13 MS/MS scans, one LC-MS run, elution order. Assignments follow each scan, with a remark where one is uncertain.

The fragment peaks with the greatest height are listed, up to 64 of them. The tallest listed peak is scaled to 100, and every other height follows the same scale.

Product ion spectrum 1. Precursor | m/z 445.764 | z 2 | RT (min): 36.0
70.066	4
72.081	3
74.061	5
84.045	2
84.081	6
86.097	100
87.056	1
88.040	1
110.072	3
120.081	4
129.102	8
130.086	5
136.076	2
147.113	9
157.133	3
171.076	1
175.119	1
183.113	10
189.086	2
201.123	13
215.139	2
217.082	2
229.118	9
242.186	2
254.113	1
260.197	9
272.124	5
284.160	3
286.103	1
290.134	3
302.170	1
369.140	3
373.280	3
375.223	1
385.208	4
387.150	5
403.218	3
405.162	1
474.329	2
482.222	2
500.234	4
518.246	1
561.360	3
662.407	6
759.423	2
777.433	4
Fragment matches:
immonium L/I	86.10
a(2)	201.12
y(1)	147.11
y(2)	260.20
b(2)	229.12
y(1)-H2O	129.10
immonium K-NH3	84.08
y(6)	662.41
immonium T	74.06
y(1)-NH3	130.09
int(TST-H2O)	272.12
y(7)	777.43
b(5)-H2O	500.23
y(3)	373.28
int(TST)	290.13
int(TSTL)	403.22
y(5)	561.36
int(TL)	215.14
int(DT)	217.08
y(4)	474.33
y(7)-H2O	759.42
int(TS)	189.09
y(2)-H2O	242.19
a(3)	302.17
int(DTST)	405.16
b(5)	518.25
immonium D	88.04
int(TS-H2O)	171.08
Proposed peptides:
* LDTSTLLK (0.99)

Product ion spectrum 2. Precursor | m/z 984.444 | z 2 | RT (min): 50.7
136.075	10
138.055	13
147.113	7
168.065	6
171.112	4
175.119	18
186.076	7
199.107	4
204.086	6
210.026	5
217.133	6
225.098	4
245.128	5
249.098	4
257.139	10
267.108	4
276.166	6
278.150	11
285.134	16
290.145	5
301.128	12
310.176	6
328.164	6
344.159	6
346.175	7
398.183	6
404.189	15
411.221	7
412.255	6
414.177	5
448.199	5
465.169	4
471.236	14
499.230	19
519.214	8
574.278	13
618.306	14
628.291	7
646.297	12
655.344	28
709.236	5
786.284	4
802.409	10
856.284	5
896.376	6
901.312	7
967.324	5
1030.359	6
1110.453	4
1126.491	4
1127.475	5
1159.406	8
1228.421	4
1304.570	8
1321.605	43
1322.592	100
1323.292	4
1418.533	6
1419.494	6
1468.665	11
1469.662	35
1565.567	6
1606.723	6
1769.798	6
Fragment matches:
y(11)	1322.59
y(12)	1469.66
b(4)	499.23
y(1)	175.12
int(HF)	285.13
y(3)	404.19
a(4)	471.24
a(5)	618.31
b(5)	646.30
int(YH)	301.13
immonium Y	136.08
int(HF-CO)	257.14
y(11)-H2O	1304.57
y(4)	519.21
b(5)-H2O	628.29
int(FP-CO)	217.13
y(7)	896.38
b(3)-H2O	344.16
int(PYH)	398.18
y(13)	1606.72
y(14)	1769.80
int(FP)	245.13
int(YHF)	448.20
y(2)	290.15
b(2)	199.11
a(2)	171.11
Proposed peptides:
* TPYHFPVTEFTEN(deam)NDR (0.98)

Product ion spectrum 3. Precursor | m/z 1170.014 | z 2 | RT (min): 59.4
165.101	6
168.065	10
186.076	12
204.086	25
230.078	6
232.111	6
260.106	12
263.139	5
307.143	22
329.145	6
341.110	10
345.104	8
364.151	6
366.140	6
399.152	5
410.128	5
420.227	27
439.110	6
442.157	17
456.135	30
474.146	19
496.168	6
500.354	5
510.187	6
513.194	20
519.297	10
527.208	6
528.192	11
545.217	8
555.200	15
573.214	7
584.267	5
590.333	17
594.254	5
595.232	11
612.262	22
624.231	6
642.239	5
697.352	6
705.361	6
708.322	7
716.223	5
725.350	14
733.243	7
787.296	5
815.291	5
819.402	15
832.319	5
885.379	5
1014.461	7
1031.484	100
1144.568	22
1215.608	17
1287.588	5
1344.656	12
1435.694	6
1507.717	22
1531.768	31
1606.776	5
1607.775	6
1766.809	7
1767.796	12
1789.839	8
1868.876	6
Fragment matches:
y(9)	1031.48
b(4)-H2O	456.14
y(3)	420.23
y(2)	307.14
y(13)	1507.72
int(PDNDAV)	612.26
y(10)	1144.57
int(PDNDA)	513.19
b(4)	474.15
y(11)	1215.61
int(PDND)	442.16
y(5)	590.33
b(5)-H2O	555.20
y(7)	819.40
y(12)	1344.66
int(VC(cam))	260.11
b(3)-H2O	341.11
y(4)	519.30
a(5)	545.22
int(DND)	345.10
y(15)	1766.81
b(5)	573.21
b(6)	733.24
y(9)-NH3	1014.46
int(VC(cam)-CO)	232.11
y(14) M+1	1607.78
int(YEA)	364.15
int(DN)	230.08
y(6)	705.36
int(NDV)	329.15
b(6)-NH3	716.22
b(7)	832.32
b(7)-NH3	815.29
y(14)	1606.78
int(VY)	263.14
Proposed peptides:
* EDNDVC(cam)VYEALPDNDAVLC(cam)K (0.99)

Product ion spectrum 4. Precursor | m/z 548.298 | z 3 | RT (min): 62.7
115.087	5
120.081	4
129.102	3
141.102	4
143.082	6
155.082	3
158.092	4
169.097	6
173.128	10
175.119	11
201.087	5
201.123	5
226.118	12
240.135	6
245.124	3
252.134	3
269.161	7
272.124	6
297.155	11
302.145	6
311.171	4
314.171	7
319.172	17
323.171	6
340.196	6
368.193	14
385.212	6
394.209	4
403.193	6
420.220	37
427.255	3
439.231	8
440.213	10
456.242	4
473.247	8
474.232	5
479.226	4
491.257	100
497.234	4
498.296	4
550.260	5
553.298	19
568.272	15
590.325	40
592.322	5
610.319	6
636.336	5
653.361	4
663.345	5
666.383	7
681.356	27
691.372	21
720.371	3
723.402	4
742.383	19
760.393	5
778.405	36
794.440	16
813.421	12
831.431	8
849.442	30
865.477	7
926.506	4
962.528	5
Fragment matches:
y(5)	491.26
y(6)	590.33
y(4)	420.22
y(8)	778.41
y(9)	849.44
b(8)	681.36
y(7)	691.37
int(PAAAEL)	553.30
y(3)	319.17
b(9)	794.44
b(7)	568.27
b(5)	368.19
b(3)	226.12
b(4)	297.16
y(1)	175.12
int(TV-CO)	173.13
int(PAAAE)	440.21
b(6)	439.23
y(9)-H2O	831.43
y(5)-H2O	473.25
b(10)	865.48
int(AEL)	314.17
a(4)	269.16
int(PA)	169.10
y(4)-NH3	403.19
int(PAA)	240.14
int(AA)	143.08
y(3)-NH3	302.15
int(AAE)	272.12
a(5)	340.20
y(5)-NH3	474.23
int(AE)	201.09
b(8)-H2O	663.35
y(8)-H2O	760.39
y(10)	962.53
int(TV)	201.12
b(7)-H2O	550.26
int(AA-CO)	115.09
y(1)-NH3	158.09
int(PA-CO)	141.10
a(8)	653.36
int(PAAA)	311.17
y(2)-NH3	245.12
int(GP)	155.08
int(AELL)	427.26
Proposed peptides:
* AGPAAAELLASTVATGSR (0.99)

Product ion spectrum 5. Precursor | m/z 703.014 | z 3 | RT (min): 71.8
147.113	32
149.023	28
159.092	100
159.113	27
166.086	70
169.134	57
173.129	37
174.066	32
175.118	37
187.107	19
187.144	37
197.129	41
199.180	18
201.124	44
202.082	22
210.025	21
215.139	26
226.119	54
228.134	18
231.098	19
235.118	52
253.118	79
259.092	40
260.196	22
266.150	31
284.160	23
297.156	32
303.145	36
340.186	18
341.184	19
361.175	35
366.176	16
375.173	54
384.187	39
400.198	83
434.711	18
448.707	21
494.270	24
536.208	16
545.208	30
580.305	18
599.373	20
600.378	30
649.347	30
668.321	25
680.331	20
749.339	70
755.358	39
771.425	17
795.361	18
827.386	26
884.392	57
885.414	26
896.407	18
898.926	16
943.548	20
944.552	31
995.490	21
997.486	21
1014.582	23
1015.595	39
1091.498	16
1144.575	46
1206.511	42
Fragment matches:
y(3)	400.20
y(1)	166.09
b(2)-H2O	197.13
a(2)	187.14
y(2)	303.15
y(7)	827.39
b(2)	215.14
y(9)	997.49
Proposed peptides:
* ITPPVTC(cam)GHFIGPGC(cam)LPHF (0.90)

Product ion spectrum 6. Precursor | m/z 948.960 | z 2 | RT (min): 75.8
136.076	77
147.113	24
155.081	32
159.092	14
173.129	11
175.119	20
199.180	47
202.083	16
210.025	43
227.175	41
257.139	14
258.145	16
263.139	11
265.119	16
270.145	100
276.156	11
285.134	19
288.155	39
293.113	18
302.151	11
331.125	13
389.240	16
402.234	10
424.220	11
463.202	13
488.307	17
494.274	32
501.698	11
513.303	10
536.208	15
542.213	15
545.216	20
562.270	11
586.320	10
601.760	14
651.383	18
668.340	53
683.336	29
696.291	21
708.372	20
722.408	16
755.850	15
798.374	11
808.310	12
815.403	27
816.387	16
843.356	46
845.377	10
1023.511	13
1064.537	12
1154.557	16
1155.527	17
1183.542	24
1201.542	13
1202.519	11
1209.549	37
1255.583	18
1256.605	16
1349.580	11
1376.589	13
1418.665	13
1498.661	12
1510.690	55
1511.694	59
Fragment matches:
b(3)-H2O	270.15
immonium Y	136.08
y(12) M+1	1511.69
y(12)	1510.69
y(5)	668.34
b(3)	288.16
y(9)	1209.55
y(6)	815.40
y(1)	147.11
int(PGFPC(cam)H)	696.29
y(12)(2+)	755.85
y(3)	424.22
int(PGF)	302.15
Proposed peptides:
* SSLVPGFPC(cam)HFPFNYK (0.90)

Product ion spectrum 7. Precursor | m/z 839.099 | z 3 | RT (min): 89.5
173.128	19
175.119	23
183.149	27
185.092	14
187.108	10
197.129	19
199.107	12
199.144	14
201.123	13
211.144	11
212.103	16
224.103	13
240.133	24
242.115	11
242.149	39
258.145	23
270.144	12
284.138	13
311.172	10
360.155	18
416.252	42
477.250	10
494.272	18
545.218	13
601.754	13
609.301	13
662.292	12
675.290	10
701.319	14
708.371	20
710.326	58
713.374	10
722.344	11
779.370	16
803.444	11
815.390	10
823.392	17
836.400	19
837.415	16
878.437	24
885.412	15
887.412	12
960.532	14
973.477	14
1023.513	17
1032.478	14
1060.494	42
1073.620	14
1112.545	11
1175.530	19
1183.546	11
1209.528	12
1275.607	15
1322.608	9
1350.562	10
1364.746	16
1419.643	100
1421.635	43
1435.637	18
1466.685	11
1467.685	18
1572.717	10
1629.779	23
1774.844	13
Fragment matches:
y(11)	1419.64
y(11)(2+)	710.33
y(8)	1060.49
b(3)	242.15
int(LGS-H2O)	240.13
int(LGS)	258.15
y(1)	175.12
y(13)	1629.78
y(9)	1175.53
y(6)	836.40
int(PFD)	360.16
y(11)-H2O(2+)	701.32
y(7)	973.48
int(GSP-H2O)	224.10
y(15)(2+)	887.41
int(GSP)	242.12
y(13)(2+)	815.39
y(10)	1322.61
Proposed peptides:
* AAVVSSLLGSPLPFDSHTC(cam)TLWR as its M+1 isotope (0.90)

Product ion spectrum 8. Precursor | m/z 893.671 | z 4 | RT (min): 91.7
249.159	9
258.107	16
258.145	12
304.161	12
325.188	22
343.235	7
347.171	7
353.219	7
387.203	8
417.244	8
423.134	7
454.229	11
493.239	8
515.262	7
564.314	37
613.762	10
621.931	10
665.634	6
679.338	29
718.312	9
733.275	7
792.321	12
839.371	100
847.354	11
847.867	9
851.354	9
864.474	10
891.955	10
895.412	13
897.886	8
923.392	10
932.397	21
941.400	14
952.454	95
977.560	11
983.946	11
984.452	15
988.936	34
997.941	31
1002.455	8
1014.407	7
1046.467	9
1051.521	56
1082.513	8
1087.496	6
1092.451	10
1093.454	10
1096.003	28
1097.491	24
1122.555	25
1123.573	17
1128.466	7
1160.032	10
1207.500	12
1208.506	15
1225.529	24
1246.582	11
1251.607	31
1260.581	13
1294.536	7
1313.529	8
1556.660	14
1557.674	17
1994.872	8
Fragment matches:
y(6)	839.37
y(7)	952.45
y(8)	1051.52
y(4)	564.31
b(17)-H2O(2+)	988.94
y(10)	1251.61
b(17)(2+)	997.94
y(5)	679.34
b(19)(2+)	1096.00
y(9)	1122.56
int(PVQ)	325.19
b(16)-H2O(2+)	932.40
b(13) M+1	1557.67
int(QE)	258.11
b(13)	1556.66
b(16)(2+)	941.40
b(8)	895.41
y(2)	304.16
b(14)(2+)	847.35
int(PVQE)	454.23
b(20)(2+)	1160.03
b(18)(2+)	1046.47
a(2)	249.16
b(15)(2+)	897.89
b(17)	1994.87
y(3)	417.24
int(C(cam)DF)	423.13
b(17)(3+)	665.63
Proposed peptides:
* LYEAHGSHSDC(cam)WLHTSLPVQEAVLC(cam)DFLER as its M+2 isotope (0.99)

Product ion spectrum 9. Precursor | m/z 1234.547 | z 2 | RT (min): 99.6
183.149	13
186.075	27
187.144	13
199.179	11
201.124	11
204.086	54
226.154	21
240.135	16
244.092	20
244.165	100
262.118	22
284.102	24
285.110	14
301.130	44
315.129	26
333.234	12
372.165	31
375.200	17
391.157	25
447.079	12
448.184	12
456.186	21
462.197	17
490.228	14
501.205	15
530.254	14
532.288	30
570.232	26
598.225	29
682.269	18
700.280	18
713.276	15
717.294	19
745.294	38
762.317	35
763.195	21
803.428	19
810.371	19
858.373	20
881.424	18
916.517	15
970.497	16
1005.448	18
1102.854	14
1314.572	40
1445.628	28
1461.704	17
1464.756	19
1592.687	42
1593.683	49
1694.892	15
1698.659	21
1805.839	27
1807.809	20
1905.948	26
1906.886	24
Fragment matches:
y(2)	244.17
y(14) M+1	1593.68
b(2)	301.13
y(14)	1592.69
y(12)	1314.57
b(6)-NH3	745.29
b(6)	762.32
b(3)	372.17
b(5)-NH3	598.23
y(13)	1445.63
int(NAE)	315.13
int(ENF)	391.16
b(2)-NH3	284.10
y(2)-H2O	226.15
b(7)-NH3	858.37
y(7)	810.37
b(8)-NH3	1005.45
y(8)	881.42
int(NFI)	375.20
int(AENF)	462.20
b(4)	501.21
int(DFNA)	448.18
Proposed peptides:
* WNAENFIFMGDFNAGC(cam)SYVPK as its M+1 isotope (0.99)

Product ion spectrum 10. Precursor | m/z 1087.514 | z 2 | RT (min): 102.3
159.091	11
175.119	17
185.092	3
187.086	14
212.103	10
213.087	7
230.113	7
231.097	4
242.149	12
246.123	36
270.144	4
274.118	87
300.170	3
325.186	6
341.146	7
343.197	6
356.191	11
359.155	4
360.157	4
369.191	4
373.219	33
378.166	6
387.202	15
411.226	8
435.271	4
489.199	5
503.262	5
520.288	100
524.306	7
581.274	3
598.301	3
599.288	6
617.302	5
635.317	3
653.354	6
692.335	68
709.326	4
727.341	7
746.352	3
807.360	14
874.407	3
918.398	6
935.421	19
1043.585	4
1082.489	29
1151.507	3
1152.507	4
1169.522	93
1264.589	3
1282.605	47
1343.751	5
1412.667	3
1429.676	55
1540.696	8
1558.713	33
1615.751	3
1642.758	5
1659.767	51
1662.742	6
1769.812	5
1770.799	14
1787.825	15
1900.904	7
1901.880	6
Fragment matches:
y(4)	520.29
y(10)	1169.52
b(2)	274.12
y(6)	692.34
y(12)	1429.68
y(14)	1659.77
y(11)	1282.61
a(2)	246.12
y(3)	373.22
y(13)	1558.71
y(9)	1082.49
y(8)	935.42
y(1)	175.12
b(3)	387.20
y(15)	1787.83
y(15)-NH3	1770.80
y(7)	807.36
int(LQ)	242.15
immonium W	159.09
y(3)-NH3	356.19
int(QT-H2O)	212.10
y(13)-H2O	1540.70
b(6)-H2O	727.34
int(TE-H2O)	213.09
y(16)	1900.90
int(QTE-H2O)	341.15
int(QT)	230.11
int(LQT)	343.20
int(TEF)	378.17
int(LQT-H2O)	325.19
y(8)-NH3	918.40
b(5)-NH3	599.29
y(15)-H2O	1769.81
y(5)-H2O	617.30
y(4)-NH3	503.26
int(TE)	231.10
int(DFP)	360.16
int(QTE)	359.16
b(3)-H2O	369.19
y(10)-H2O M+1	1152.51
b(5)-H2O	598.30
int(WL)	300.17
y(11)-H2O	1264.59
b(7)-H2O	874.41
y(5)	635.32
y(10)-H2O	1151.51
Proposed peptides:
* SWLQTEFLSFQDGDFPTR (0.99)

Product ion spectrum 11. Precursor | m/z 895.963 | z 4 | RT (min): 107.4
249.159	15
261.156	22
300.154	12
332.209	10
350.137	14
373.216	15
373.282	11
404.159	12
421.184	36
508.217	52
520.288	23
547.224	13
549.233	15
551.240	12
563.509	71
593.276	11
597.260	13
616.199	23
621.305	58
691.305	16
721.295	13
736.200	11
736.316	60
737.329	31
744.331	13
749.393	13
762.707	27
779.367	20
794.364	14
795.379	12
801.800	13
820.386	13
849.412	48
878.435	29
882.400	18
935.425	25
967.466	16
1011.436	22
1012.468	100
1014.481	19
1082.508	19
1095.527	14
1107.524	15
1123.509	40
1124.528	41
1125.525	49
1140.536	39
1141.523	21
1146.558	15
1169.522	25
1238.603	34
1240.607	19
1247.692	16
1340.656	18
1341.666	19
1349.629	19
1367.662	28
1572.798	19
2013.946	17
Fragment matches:
y(8)	1012.47
y(6)	736.32
y(5)	621.31
y(4)	508.22
y(7)	849.41
y(9)-NH3	1123.51
y(9)	1140.54
y(3)	421.18
y(2)	261.16
y(21)(2+)	1240.61
y(11) M+1	1341.67
y(11)	1340.66
y(3)-NH3	404.16
int(EGL)	300.15
Proposed peptides:
* LILSENSLTELHKDSFEGLLSLQYLDLSC(cam)NK as its M+1 isotope (0.90)

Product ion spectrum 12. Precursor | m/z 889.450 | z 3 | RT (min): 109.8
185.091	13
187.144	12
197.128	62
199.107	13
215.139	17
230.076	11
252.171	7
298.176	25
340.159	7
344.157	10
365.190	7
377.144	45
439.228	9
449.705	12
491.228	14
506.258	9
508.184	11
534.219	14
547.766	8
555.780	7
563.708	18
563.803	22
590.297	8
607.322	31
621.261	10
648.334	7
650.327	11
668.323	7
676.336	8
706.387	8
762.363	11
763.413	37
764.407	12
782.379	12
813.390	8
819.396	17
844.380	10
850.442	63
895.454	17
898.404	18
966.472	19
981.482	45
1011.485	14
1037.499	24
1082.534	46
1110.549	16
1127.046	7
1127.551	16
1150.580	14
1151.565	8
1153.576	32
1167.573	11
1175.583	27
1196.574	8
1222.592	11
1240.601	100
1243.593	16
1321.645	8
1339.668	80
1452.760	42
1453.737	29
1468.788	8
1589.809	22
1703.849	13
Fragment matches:
b(3)	377.14
y(9)	1037.50
y(14)-NH3	1589.81
y(8)	966.47
y(7)	819.40
y(10)	1150.58
y(6)	762.36
b(4)	508.18
b(2)	230.08
b(5)	621.26
y(5)	648.33
Proposed peptides:
* NDFMLPNGAVTQNLLAFGNSWEVK as its M+1 isotope (0.70)
* NDFMLPN(deam)GAVTQNLLAFGNSWEVK (0.15)
* something unlisted (0.15)

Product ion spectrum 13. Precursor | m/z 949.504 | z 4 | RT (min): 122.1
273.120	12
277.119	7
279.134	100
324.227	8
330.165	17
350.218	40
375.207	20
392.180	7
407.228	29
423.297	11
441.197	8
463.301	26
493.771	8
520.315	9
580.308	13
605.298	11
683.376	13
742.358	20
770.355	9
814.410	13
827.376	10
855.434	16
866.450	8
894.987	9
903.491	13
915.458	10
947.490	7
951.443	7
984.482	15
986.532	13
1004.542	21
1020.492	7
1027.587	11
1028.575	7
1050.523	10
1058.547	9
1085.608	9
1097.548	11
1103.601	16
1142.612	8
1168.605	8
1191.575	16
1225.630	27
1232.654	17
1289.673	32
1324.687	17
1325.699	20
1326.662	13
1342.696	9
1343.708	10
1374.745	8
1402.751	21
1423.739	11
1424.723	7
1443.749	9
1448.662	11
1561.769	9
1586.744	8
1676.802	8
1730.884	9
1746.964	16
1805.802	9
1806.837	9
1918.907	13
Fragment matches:
y(11)	1225.63
y(6)	742.36
y(3)	375.21
y(12) M+1	1325.70
y(12)	1324.69
b(3)	330.17
y(16)	1746.96
b(10)	1191.58
y(7)	855.43
y(8)	984.48
b(7)	814.41
b(16)	1918.91
b(5)	580.31
y(13)	1423.74
y(5)	605.30
y(9)	1097.55
int(PIIV)	423.30
b(12)	1448.66
b(8)	915.46
b(13)	1561.77
b(15)	1805.80
y(31)(4+)	894.99
int(PII)	324.23
y(10)	1168.61
b(14)	1676.80
b(16)-NH3(2+)	951.44
Proposed peptides:
* SEILHYATFEQEIDELKPIIVVGALELHTEPMK as its M+2 isotope (0.99)

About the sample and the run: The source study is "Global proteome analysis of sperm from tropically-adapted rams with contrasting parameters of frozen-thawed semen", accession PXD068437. The sample derives from Ovis aries. Label-free shotgun proteomics of sperm from tropically adapted hair rams classified as high or low semen freezability based on the loss of post-thaw motility. Each ram contributed two pooled sperm samples, from odd- and even-numbered collection days, each run in technical duplicate. The aim was to find proteins linked to sperm cryotolerance. Sample details: strain: hair sheep. The enzyme used for digestion was trypsin. The mass spectrometer used for acquisition was Q Exactive Plus.